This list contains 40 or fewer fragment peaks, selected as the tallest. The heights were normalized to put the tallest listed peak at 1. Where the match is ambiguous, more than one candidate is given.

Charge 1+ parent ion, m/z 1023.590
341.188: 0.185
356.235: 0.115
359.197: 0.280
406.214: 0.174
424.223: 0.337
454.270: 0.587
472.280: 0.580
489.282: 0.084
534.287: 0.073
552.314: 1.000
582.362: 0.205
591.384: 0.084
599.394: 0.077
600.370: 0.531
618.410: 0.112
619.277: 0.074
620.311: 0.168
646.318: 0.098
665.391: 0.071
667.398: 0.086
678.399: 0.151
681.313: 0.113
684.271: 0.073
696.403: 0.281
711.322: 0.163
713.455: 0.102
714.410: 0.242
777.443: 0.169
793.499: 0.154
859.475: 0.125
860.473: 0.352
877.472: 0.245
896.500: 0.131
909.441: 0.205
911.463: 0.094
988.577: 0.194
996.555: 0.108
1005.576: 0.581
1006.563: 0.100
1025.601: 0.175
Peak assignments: [(356.235, "internal IKN"), (359.197, "b3"), (406.214, "y3-H2O"), (424.223, "y3"), (454.270, "b4-H2O"), (472.280, "b4"), (552.314, "y4"), (582.362, "b5-H2O"), (600.370, "b5"), (665.391, "y5"), (696.403, "b6-H2O"), (714.410, "b6"), (793.499, "y6"), (859.475, "b7-H2O"), (860.473, "b7-NH3"), (877.472, "b7"), (1005.576, "parent-H2O"), (1006.563, "parent-NH3")]
Possible peptides:
* ETKIKNYK (confidence 0.99)
Calculated monoisotopic mass: 1022.5760 Da
Intensity explained: 69%
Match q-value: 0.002
Organism: Homo sapiens
Order not fixed by the main ion series: E1-T2

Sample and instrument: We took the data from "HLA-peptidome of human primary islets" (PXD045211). Organism: Homo sapiens. Experimental condition: material: pancreatic islets; clinical group: non-diabetic donor; treatment: none (untreated); extract: HLA class I-bound peptides (W6/32 immunoprecipitation). The peptides were analyzed without enzymatic digestion. What were the spectra measured on? timsTOF SCP.